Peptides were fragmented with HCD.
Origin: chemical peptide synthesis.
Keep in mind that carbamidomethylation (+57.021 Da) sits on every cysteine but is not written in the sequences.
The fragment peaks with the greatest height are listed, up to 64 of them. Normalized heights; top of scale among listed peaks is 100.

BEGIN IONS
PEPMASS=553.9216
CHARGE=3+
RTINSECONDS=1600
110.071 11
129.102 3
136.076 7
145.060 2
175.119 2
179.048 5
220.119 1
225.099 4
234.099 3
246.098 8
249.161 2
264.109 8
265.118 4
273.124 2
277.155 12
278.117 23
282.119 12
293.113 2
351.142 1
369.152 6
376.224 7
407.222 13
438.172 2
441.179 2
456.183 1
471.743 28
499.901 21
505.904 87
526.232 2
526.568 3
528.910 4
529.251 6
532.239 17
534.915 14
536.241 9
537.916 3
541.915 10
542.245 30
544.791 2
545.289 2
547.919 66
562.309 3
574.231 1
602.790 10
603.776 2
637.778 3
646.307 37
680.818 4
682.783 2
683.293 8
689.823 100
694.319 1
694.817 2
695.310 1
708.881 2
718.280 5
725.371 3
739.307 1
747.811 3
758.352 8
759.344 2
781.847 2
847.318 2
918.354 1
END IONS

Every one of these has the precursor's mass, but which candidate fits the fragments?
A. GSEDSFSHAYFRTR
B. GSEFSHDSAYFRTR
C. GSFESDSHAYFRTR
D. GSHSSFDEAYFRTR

Candidate D. Matched b and y ions per candidate: 6 for A, 6 for B, 6 for C and 14 for D.

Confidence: 99%
What each peak is: imm(H) 110.071; imm(Y) 136.076; b2 145.060; y1 175.119; internal-SH 225.099; b3-18 264.109; b3 282.119; b4-18 351.142; b4 369.152; y6^2 407.222; b5-18 438.172; b5 456.183; y7^2 471.743; y12^3 505.904; y13^3 534.915; prec-18^3 547.919; y4-17 562.309; y9^2 602.790; y10^2 646.307; y11-18^2 680.818; y11^2 689.823; b7 718.280; y5-17 725.371; y12^2 758.352; b8 847.318; b9 918.354